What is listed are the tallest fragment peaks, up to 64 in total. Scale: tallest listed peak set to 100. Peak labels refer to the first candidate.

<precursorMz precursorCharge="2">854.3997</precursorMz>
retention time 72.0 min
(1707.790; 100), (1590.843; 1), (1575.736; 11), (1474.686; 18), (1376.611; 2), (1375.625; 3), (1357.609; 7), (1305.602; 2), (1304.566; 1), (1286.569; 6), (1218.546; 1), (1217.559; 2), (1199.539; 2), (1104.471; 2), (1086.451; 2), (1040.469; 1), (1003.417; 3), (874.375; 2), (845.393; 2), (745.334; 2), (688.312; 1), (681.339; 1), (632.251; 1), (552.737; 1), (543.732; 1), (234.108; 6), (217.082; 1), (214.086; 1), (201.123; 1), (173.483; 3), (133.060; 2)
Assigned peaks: 133.060 [y1] | 234.108 [y2] | 632.251 [b5] | 745.334 [b6] | 874.375 [b7] | 1003.417 [b8] | 1104.471 [b9] | 552.737 [b9^2+] | 1217.559 [b10] | 1375.625 [b12] | 688.312 [b12^2+] | 1474.686 [b13] | 1575.736 [b14] | 217.082 [y2-NH3] | 681.339 [b6-CH4SO] | 1040.469 [b9-CH4SO] | 1086.451 [b9-H2O] | 543.732 [b9-H2O^2+] | 1199.539 [b10-H2O] | 1286.569 [b11-H2O] | 1357.609 [b12-H2O] | 845.393 [parent-H2O^2+] | 1707.790 [parent] | 201.123 [int. LS]
Putative IDs:
* FM(ox)AEHLEETLSAVTN: 0.99
Mods: oxidation on M2
Chemical formula: C73H114N18O27S
Matched intensity: 94%
Bonds covered: 9 of 14
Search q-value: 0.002
From protein: Eukaryotic translation initiation factor 4E transporter (EIF4ENIF1, Q9NRA8)
Residues: 457-471
Measured neutral mass: 1706.785 Da
Stretches of unproven order: F1-H5, S11-A12

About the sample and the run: Sample from Homo sapiens. Sample conditions: run type: fraction series; strain: SK-N-MC expressing HLA-A*02:01; material: cells; health: Ewing sarcoma; treatment: untreated; extract: HLA class I peptides (bb7.2 immunoprecipitation); fraction: 8. There was no protease digestion in this experiment. Run on Orbitrap Fusion.